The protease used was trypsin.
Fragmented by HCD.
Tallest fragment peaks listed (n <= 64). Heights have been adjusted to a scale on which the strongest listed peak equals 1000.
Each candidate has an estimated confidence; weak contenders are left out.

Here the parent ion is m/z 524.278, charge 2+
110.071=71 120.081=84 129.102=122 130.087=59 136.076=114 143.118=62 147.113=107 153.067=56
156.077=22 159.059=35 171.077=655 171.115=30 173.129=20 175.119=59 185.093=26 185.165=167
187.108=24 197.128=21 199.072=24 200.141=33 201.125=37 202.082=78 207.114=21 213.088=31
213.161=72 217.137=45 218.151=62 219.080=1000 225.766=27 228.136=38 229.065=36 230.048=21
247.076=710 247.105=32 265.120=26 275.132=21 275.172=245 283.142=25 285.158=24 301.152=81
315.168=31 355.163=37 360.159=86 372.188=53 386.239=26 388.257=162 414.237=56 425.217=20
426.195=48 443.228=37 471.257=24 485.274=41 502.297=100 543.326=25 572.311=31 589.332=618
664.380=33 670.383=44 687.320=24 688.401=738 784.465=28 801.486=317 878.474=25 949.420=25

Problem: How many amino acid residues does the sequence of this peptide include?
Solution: Residue count: 10.

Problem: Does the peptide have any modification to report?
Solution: Nope.

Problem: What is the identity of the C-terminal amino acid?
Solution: The residue is lysine (K).

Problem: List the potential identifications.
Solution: DMIVSNLGAK, probability 99%

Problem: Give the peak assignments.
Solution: y1+ at 147.113; y2+ at 218.151; y3+ at 275.172; y4+ at 388.257; y5+ at 502.297; y6+ at 589.332; y7+ at 688.401; y8+ at 801.486; b2+ at 247.076; b3+ at 360.159; y1-H2O+ at 129.102; y1-NH3+ at 130.087; y2-H2O+ at 200.141; y2-NH3+ at 201.125; y5-NH3+ at 485.274; y6-NH3+ at 572.311; y8-NH3+ at 784.465; b2-H2O+ at 229.065; a2+ at 219.080; internal LG-CO at 143.118; internal LG at 171.115; internal IV-CO at 185.165; internal VS at 187.108; internal SN at 202.082; internal IV at 213.161; internal NL at 228.136; internal VSN-H2O at 283.142; internal NLG at 285.158; internal VSN at 301.152; internal SNL at 315.168; internal SNLG at 372.188; internal IVSN at 414.237